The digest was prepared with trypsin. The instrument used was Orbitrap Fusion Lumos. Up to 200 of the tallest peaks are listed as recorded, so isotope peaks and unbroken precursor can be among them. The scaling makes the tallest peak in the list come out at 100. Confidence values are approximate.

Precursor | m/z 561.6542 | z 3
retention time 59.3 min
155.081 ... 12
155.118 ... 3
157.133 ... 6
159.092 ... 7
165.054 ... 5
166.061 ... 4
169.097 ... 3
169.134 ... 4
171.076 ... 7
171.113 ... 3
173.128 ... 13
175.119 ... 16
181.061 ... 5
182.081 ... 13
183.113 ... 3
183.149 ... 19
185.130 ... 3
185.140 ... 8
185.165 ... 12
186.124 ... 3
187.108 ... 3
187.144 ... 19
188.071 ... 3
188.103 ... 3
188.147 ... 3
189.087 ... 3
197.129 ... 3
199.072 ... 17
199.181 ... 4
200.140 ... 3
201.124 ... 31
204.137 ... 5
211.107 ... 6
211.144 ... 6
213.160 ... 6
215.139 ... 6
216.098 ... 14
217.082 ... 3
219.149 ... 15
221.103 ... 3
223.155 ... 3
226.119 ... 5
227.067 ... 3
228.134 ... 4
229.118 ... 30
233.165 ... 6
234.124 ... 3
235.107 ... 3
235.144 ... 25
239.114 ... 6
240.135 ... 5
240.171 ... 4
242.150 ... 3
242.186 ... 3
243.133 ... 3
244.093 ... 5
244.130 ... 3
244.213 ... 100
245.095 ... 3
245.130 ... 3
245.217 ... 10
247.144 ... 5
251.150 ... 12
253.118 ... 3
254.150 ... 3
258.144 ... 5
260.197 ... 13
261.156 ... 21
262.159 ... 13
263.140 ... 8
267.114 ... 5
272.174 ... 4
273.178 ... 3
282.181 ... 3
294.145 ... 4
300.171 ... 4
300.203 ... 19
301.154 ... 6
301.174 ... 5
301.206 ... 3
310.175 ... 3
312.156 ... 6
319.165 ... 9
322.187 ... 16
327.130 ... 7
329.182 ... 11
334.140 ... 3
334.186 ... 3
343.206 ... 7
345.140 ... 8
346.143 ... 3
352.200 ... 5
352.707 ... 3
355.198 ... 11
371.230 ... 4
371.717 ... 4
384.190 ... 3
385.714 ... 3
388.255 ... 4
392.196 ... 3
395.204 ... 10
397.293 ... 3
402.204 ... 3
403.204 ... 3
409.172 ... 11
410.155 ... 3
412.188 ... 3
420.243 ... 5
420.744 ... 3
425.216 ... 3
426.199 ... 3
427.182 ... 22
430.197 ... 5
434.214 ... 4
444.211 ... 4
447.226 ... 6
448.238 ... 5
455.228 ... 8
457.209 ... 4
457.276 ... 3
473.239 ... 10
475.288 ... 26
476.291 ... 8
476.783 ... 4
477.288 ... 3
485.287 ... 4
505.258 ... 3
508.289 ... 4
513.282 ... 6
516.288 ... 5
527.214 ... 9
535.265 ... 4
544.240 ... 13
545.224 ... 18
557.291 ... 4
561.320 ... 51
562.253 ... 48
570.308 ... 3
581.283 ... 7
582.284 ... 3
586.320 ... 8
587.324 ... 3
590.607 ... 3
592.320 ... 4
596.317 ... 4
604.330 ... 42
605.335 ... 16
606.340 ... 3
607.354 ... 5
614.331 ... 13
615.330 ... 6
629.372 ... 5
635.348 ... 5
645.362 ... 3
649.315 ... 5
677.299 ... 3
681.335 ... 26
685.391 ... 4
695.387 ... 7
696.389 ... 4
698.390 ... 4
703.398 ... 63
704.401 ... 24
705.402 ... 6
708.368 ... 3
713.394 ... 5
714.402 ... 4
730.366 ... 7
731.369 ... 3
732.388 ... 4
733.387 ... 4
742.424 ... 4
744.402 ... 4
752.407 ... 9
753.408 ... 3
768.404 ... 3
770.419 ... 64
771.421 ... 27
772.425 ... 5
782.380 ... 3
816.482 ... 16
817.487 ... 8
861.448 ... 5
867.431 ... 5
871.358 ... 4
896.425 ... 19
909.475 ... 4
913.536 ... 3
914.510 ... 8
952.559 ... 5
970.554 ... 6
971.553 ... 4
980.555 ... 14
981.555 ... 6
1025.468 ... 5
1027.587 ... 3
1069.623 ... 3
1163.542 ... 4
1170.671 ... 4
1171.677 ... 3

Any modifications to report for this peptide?
No reportable modification.

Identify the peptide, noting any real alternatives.
- YVIHTVGPIVESQLK (99%)

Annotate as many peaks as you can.
235.14 is a2 | 240.14 is int TVG-H2O | 242.19 is y2-H2O | 245.13 is b2-H2O | 254.15 is int VGP | 258.14 is int TVG | 260.20 is y2 | 263.14 is b2 | 327.13 is int ESQ-H2O | 329.18 is int SQL | 345.14 is int ESQ | 346.14 is int ESQ isotope | 352.20 is y6²⁺ | 355.20 is int TVGP | 371.23 is y3-NH3 | 385.71 is b7²⁺ | 388.26 is y3 | 395.20 is int HTVG | 444.21 is int VESQ | 457.28 is y8²⁺ | 475.29 is y4 | 476.29 is y4 isotope | 485.29 is a4 | 513.28 is b4 | 586.32 is y5-H2O | 587.32 is y5-H2O isotope | 596.32 is b5-H2O | 604.33 is y5 | 605.34 is y5 isotope | 606.34 is y5 2nd isotope | 614.33 is b5 | 615.33 is b5 isotope | 645.36 is y12-H2O²⁺ | 685.39 is y6-H2O | 695.39 is b6-H2O | 696.39 is b6-H2O isotope | 703.40 is y6 | 704.40 is y6 isotope | 705.40 is y6 2nd isotope | 713.39 is b6 | 714.40 is b6 isotope | 742.42 is a7 | 752.41 is b7-H2O | 753.41 is b7-H2O isotope | 770.42 is b7 | 771.42 is b7 isotope | 772.43 is b7 2nd isotope | 816.48 is y7 | 817.49 is y7 isotope | 913.54 is y8 | 952.56 is a9 | 970.55 is y9 | 971.55 is y9 isotope | 980.56 is b9 | 981.56 is b9 isotope | 1069.62 is y10 | 1170.67 is y11 | 1171.68 is y11 isotope

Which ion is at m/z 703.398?
For m/z 703.398, the assignment is y6: the last 6 residues (VESQLK), charge 1+.